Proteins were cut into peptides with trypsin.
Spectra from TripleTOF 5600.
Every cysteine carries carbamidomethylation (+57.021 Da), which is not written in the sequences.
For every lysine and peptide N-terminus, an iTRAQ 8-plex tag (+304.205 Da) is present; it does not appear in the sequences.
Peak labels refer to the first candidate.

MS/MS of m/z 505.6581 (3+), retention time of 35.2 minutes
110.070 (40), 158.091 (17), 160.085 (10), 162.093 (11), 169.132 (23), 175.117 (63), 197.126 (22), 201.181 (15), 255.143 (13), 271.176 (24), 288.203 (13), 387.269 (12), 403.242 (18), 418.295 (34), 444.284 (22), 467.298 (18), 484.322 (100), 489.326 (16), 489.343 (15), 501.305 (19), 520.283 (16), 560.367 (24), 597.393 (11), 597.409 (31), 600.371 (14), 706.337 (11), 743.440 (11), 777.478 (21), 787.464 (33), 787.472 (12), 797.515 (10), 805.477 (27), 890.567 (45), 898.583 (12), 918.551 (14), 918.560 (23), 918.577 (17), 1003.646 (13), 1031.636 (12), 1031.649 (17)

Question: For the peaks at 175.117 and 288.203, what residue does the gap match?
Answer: Measured gap 113.086 versus residue mass 113.084: a match to leucine or isoleucine (L/I).

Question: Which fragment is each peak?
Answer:
* 175.117 = y(1)+ +R
* 288.203 = y(2)+ +L
* 387.269 = y(3)+ +V
* 484.322 = y(4)+ +P
* 597.409 = y(5)+ +L
* 797.515 = y(7)+ +SI
* 898.583 = y(8)+ +T
* 805.477 = b(5)+
* 403.242 = b(5)++
* 918.560 = b(6)+ +I
* 1031.649 = b(7)+ +L
* 158.091 = y(1)-NH3+
* 271.176 = y(2)-NH3+
* 467.298 = y(4)-NH3+
* 501.305 = b(2)-NH3+
* 600.371 = b(3)-NH3+
* 787.472 = b(5)-H2O+
* 890.567 = a(6)+
* 1003.646 = a(7)+
* 169.132 = int(PV-CO)
* 197.126 = int(PV)

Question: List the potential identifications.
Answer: RGVTSILPVLR [0.99]

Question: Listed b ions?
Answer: b5, b6 and b7.

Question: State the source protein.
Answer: Stalled ribosome sensor GCN1 (Gcn1, E9PVA8), residues 2259 to 2269.

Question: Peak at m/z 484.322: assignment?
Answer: For m/z 484.322, the assignment is y(4)+: the last 4 residues (PVLR), charge 1+.